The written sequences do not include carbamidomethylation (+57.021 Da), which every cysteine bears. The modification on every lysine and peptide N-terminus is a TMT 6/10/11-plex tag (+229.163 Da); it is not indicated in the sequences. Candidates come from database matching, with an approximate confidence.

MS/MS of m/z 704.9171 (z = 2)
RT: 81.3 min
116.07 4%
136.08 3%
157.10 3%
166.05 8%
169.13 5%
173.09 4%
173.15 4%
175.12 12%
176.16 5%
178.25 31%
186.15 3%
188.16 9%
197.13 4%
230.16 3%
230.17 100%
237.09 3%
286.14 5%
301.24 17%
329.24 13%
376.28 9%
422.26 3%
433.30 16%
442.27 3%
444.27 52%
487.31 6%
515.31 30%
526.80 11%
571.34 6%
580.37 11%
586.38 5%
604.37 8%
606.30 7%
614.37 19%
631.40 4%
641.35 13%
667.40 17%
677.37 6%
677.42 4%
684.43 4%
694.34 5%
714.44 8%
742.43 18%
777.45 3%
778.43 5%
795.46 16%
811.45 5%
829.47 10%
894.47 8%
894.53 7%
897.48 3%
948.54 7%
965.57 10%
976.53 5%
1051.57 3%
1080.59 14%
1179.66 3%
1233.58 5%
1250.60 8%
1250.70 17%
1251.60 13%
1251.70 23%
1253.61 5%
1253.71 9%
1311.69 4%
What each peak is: cleaved tag 230.17, internal DAV 286.14, a1+ 301.24, b1+ 329.24, y1+ 376.28, y2+ 433.30, b2+ 444.27, a3+ 487.31, b3+ 515.31, y3+ 580.37, a4+ 586.38, b4+ 614.37, y4+ 667.40, a5+ 714.44, b5+ 742.43, y5-H2O+ 777.45, y5-NH3+ 778.43, y5+ 795.46, b6-H2O+ 811.45, b6+ 829.47, y6+ 894.53, y7-NH3+ 948.54, y7+ 965.57, b7+ 976.53, y8+ 1080.59
Candidates, best first:
1. VDAVQSFGK - confident
Calculated monoisotopic mass: 1407.8128 Da; Precursor error: +4.9 ppm; Intensity explained: 60%; Bonds covered: 8 of 8; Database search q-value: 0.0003; Organism: Desulfitobacterium hafniense; Cleavage: one end was not made by the enzyme

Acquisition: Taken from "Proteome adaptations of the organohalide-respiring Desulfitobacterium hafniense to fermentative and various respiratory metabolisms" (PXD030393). Sample origin: Desulfitobacterium hafniense DCB-2. Experimental condition: strain: DCB-2; material: cells; extract: OFF-Gel peptide fraction; fraction: 06. Proteolysis was carried out with trypsin. Acquisition details: instrument Orbitrap Fusion Lumos, fragmentation HCD.